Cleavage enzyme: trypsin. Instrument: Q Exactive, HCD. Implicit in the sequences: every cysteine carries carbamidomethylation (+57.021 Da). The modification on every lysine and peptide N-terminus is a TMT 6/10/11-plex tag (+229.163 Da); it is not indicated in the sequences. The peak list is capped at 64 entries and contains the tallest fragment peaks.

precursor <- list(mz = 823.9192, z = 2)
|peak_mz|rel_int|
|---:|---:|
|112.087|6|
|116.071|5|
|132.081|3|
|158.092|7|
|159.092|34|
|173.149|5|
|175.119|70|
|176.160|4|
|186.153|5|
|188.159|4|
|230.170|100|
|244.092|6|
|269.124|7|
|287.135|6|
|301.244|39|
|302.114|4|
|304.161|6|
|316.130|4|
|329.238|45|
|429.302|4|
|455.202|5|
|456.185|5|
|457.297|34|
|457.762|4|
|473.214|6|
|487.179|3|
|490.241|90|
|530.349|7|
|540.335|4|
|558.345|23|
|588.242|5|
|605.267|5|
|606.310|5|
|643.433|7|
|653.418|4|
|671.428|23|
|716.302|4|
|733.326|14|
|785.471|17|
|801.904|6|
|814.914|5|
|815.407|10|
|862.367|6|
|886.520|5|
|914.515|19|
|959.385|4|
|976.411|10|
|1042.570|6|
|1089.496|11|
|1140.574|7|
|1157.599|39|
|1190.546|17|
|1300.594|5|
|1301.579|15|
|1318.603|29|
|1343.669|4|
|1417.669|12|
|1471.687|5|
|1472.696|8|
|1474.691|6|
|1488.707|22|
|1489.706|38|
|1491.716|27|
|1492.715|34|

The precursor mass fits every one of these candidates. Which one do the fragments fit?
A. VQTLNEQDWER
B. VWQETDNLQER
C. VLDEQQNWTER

Best fit: A
Compare the matched b and y ions: 19 for A, 6 for B and 6 for C.

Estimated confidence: 99%
Peaks accounted for: imm. R-17 = 112.087, y1-17 = 158.092, imm. W = 159.092, y1 = 175.119, intact tag = 230.170, NE internal = 244.092, y2-17 = 287.135, a1 = 301.244, DW internal = 302.114, y2 = 304.161, WE internal = 316.130, b1 = 329.238, a2 = 429.302, b2 = 457.297, y3-17 = 473.214, NEQD internal = 487.179, y3 = 490.241, a3 = 530.349, b3-18 = 540.335, b3 = 558.345, y4-17 = 588.242, y4 = 605.267, a4 = 643.433, b4-18 = 653.418, b4 = 671.428, y5-17 = 716.302, y5 = 733.326, b5 = 785.471, prec-18^2 = 814.914, prec-17^2 = 815.407, y6 = 862.367, a6 = 886.520, b6 = 914.515, y7-17 = 959.385, y7 = 976.411, b7 = 1042.570, y8 = 1089.496, b8-17 = 1140.574, b8 = 1157.599, y9 = 1190.546, y10-18 = 1300.594, y10-17 = 1301.579, y10 = 1318.603, b9 = 1343.669